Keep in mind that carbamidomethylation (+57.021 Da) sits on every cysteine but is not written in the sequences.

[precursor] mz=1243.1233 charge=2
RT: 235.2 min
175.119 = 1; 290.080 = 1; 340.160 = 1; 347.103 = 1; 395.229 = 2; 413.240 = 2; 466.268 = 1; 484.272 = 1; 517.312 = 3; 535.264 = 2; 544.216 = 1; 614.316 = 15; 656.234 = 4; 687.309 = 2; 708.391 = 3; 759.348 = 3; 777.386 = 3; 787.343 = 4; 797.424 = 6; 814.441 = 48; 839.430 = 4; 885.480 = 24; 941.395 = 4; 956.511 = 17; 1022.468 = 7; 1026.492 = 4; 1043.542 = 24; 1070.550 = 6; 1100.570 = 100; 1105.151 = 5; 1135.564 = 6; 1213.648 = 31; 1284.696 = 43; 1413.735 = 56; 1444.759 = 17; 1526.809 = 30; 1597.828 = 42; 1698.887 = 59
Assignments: 175.12: y1, 517.31: y4, 814.44: y7, 885.48: y8, 956.51: y9, 1043.54: y10, 1100.57: y11, 1213.65: y12, 1284.70: y13, 1413.74: y14, 1526.81: y15, 1597.83: y16, 1698.89: y17, 347.10: b3, 787.34: b7, 797.42: y7-NH3, 656.23: b6-H2O, 941.40: b9-H2O, 290.08: CE internal, 413.24: PTLT internal
Assignment: DACEPTLTALEALGSAAPAETQLR (firm)
Mods: only the fixed ones | Chemical formula: C104H173N29O39S | Mass error: +6.2 ppm | Intensity explained: 86% | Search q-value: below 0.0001 | Measured neutral mass: 2484.232 Da

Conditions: Species listed for the study: Homo sapiens and Toxoplasma gondii RH. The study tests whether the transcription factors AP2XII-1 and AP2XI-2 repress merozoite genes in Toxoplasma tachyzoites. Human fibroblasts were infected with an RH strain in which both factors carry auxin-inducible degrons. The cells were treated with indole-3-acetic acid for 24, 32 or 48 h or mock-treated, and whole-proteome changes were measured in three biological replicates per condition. Sample details: strain: RH AP2XII-1 mAID / AP2XI-2 mAID; material: infected human foreskin fibroblast cells; genotype: AP2XII-1 and AP2XI-2 conditional double knockdown (auxin-inducible degron); treatment: indole-3-acetic acid (AP2 depletion); time: 48 h; medium: DMEM with 10% fetal bovine serum. Digestion enzyme: trypsin. Which instrument? Q Exactive HF.